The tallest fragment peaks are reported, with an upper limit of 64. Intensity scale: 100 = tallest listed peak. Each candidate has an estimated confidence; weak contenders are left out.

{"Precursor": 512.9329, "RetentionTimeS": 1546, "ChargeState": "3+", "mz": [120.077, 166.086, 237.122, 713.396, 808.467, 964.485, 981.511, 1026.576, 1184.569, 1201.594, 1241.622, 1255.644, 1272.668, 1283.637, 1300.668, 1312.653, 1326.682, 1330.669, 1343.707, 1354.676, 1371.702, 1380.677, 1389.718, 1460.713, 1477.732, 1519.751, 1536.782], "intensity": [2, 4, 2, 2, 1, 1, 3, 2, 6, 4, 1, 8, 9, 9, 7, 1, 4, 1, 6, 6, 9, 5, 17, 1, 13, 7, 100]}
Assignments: 1536.782 prec, 1272.668 a10, 1283.637 y10, 1371.702 b11, 1300.668 b10, 1184.569 b9-NH3, 1354.676 b11-NH3, 1343.707 a11, 1380.677 y11, 1201.594 b9, 166.086 y1, 981.511 b7, 237.122 y2, 964.485 b7-NH3
First choice: RPYHRRDYGVAF (firm, 99%)
Modified residues: none
Chemical formula: C70H101N23O17
Error: +1.5 ppm
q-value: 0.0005
Source protein: Zinc finger protein 317 (ZNF317, Q96PQ6)
Residues: 192-203
Residues the ladder does not order: Y3-D7, Y8-G9

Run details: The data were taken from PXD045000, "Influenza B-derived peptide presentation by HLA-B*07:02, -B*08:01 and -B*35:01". Sample origin: Homo sapiens. Sample details: strain: C1R.B*07:02; material: B-lymphoblastoid cells; genotype: transfected with HLA-B*07:02; treatment: uninfected; extract: HLA class I peptides immunopurified with W6/32 antibody; fraction: pool 7. Prep note: protease digestion skipped. Instrument: Q Exactive.